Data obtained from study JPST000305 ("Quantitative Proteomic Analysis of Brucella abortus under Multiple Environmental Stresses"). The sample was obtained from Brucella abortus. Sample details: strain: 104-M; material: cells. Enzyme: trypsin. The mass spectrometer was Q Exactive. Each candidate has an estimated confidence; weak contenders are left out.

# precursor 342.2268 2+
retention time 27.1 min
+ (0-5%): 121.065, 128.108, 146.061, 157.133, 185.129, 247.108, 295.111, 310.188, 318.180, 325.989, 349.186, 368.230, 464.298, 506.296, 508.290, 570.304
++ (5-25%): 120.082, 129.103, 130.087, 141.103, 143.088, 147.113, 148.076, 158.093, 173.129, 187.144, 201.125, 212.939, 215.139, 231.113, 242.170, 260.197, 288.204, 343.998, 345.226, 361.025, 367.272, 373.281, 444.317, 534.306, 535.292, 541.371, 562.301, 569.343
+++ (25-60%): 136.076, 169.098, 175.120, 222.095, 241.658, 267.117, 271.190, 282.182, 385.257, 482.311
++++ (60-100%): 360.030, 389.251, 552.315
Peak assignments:
129.103,y(1)-H2O
130.087,y(1)-NH3
147.113,y(1)
260.197,y(2)
271.190,y(5)^2
373.281,y(3)
444.317,y(4)
541.371,y(5)
Matches:
#1 AAPAILK (fairly confident)
Modifications: none | Monoisotopic mass: 682.4378 Da | Cleavages seen: 5 of 6 | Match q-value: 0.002 | Source protein: Cell division coordinator CpoB (cpoB, Q57BI7) | Protein positions: 471-477 | Protein's organism: Brucella abortus | Order not fixed by the main ion series: none